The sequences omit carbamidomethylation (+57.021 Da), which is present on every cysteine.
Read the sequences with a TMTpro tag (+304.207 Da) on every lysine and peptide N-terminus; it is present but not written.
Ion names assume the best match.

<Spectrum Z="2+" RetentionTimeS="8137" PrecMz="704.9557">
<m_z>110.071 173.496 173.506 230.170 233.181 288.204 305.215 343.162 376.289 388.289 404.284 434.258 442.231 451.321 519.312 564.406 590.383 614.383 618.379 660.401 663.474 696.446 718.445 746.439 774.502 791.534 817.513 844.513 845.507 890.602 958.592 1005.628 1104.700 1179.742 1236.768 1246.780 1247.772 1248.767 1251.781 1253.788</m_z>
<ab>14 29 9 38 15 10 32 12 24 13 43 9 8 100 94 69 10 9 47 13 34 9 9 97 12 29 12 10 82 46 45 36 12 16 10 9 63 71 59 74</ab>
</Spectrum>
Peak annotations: 451.321 -> y1 +K | 564.406 -> y2 +L | 663.474 -> y3 +V | 791.534 -> y4 +Q | 890.602 -> y5 +V | 1005.628 -> y6 +D | 404.284 -> b1 +V | 519.312 -> b2 +D | 618.379 -> b3 +V | 746.439 -> b4 +Q | 845.507 -> b5 +V | 958.592 -> b6 +L | 774.502 -> y4-NH3 | 376.289 -> a1 | 590.383 -> a3 | 718.445 -> a4 | 817.513 -> a5 | 696.446 -> parent-NH3^2+ | 343.162 -> internal DVQ | 442.231 -> internal DVQV | 305.215 -> cleaved tag
Candidates, best first:
  VDVQVLK | almost certain, 99%
PTMs: only the fixed ones
Mass error: +1.6 ppm
From protein: Eukaryotic translation initiation factor 4 gamma 1 (Eif4g1, Q6NZJ6)
Species: Mus musculus
Residues the ladder does not order: none

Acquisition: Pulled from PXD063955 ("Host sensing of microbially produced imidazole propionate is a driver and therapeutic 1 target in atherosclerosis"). The sample under study is from Mus musculus. Peptides were produced with trypsin as the protease. Instrument: Orbitrap Fusion; fragmentation: HCD.